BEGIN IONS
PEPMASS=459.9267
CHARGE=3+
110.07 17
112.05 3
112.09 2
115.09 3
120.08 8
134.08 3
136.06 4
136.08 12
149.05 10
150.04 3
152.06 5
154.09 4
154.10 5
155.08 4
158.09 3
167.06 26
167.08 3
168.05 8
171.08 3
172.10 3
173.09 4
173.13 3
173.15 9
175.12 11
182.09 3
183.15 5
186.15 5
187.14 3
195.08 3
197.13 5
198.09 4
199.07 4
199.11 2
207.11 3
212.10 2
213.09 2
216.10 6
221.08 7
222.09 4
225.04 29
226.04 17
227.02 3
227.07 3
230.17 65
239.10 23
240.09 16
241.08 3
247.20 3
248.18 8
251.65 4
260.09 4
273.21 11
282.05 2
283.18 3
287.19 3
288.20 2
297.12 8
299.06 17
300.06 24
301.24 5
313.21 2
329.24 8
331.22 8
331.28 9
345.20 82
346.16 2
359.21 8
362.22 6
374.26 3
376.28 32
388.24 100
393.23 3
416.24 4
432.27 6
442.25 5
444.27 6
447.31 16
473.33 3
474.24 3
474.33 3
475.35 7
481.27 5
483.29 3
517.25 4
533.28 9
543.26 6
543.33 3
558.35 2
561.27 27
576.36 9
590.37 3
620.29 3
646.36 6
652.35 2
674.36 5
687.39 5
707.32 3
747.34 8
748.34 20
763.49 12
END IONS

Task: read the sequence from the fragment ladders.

The 3+ precursor at m/z 459.9267 corresponds to a neutral mass of 1376.758 Da.

We read the y series from the C-terminus, starting from water plus a proton (19.018):
y1 376.28: +357.26 = K(+229.16)
y2 447.31: +71.03 = A
y3 576.36: +129.05 = E
End of the y ladder to MH+: 801.41 = a stretch that the mass alone does not identify

The b-ion series, read from the N-terminus, with a start of 1.007 (one proton):
b1 345.20: +344.19 = a mass that would fit D, after taking off the terminal +229.16
b3 561.27: +216.07 = a gap that could be D + T, or E + S
b4 674.36: +113.09 = L/I

Given the precursor mass, the b ion at 674.36 and the y ion at 576.36 break bonds that are 128.05 apart: Q

Partial sequence: <gap 344.19><gap 216.07>LQEAK(tmt). Read L as L or I.

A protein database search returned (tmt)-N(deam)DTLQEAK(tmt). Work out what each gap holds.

344.19 Da is (tmt)-N(deam), whose residues add up to 344.190.
216.07 Da is DT, whose residues add up to 216.075.
Its calculated mass is 1376.755 Da, and the precursor gives 1376.758.

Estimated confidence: firm
Assigned peaks: cleaved tag 230.17; b1 345.20; y1 376.28; y2 447.31; a3 533.28; b3-H2O 543.26; y3-H2O 558.35; b3 561.27; y3 576.36; a4 646.36; b4 674.36; y4-NH3 687.39